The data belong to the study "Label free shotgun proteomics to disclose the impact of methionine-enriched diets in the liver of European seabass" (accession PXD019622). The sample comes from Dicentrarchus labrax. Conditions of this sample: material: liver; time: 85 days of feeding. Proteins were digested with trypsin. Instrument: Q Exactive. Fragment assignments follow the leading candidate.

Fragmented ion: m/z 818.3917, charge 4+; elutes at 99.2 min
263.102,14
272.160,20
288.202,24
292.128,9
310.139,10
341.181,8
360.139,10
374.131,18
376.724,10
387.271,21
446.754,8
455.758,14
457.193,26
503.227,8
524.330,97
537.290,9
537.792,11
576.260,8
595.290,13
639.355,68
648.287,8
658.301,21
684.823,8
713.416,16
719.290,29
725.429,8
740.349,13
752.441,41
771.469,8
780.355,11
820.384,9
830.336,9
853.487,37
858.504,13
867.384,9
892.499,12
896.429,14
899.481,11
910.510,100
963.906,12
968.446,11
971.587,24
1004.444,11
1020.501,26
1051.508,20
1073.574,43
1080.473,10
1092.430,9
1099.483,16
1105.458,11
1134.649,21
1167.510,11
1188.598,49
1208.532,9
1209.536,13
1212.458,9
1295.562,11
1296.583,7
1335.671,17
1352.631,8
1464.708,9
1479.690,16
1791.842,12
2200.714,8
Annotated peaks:
| m/z | ion |
|---|---|
| 910.510 | y8 |
| 524.330 | y4 |
| 639.355 | y5 |
| 1188.598 | y10 |
| 1073.574 | y9 |
| 752.441 | y6 |
| 853.487 | y7 |
| 719.290 | PTEEFD internal |
| 457.193 | PTEE internal |
| 288.202 | y2 |
| 387.271 | y3 |
| 272.160 | b3 |
| 1051.508 | b9 |
| 1335.671 | y11 |
| 1479.690 | b12 |
| 1099.483 | b18++ |
| 896.429 | y15++ |
| 455.758 | y8++ |
| 263.102 | FD internal |
| 740.349 | b12++ |
| 1209.536 | b20++ |
| 892.499 | y8-H2O |
| 1791.842 | y15 |
| 968.446 | b16++ |
| 780.355 | b13-NH3++ |
| 537.792 | y9++ isotope |
| 360.139 | TEE internal |
| 376.724 | y6++ |
| 1464.708 | y12 |
| 537.290 | y9++ |
| 292.128 | YQ internal |
| 341.181 | PDK internal |
| 446.754 | y8-H2O++ |
Best candidate: AISPDKEYFHYQPTEEFDYGTIDHVIR, probability 0.99
Mass error: +2.2 ppm; Bond coverage: 14 of 26; Precursor neutral mass: 3269.538 Da